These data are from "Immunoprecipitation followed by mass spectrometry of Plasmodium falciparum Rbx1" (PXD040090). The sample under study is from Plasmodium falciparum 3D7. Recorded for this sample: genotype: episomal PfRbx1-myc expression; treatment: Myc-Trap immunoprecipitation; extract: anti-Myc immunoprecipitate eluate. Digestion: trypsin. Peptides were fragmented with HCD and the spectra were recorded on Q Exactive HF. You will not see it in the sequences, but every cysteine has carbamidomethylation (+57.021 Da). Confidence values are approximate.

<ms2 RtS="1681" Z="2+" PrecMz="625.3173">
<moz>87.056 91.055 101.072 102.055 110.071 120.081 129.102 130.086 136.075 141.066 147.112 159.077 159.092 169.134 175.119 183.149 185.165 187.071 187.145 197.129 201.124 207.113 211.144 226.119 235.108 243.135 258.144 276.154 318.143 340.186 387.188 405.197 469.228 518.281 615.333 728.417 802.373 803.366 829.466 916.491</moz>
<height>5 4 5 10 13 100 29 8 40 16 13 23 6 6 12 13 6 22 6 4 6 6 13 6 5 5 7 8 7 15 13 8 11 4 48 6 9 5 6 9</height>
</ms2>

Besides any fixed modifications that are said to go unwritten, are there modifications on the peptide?
No modification to report.

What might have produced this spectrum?
1. GEFSTLPLEEK (confidence 0.99)

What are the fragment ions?
102.055 immonium E, 120.081 immonium F, 129.102 y1-18, 130.086 y1-17, 147.112 y1, 159.077 a2, 183.149 internal LP-28, 187.071 b2, 207.113 internal FS-28, 211.144 internal LP, 235.108 internal FS, 243.135 internal LE, 258.144 y2-18, 276.154 y2, 340.186 internal PLE, 387.188 y3-18, 405.197 y3, 469.228 internal PLEE, 518.281 y4, 615.333 y5, 728.417 y6, 829.466 y7, 916.491 y8

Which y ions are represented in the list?
y1, y2, y3, y4, y5, y6, y7 and y8.

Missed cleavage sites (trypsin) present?
Count: 0.

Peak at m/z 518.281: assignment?
The ion y4 gives the peak at m/z 518.281; it corresponds to the last 4 residues (LEEK), charge 1+.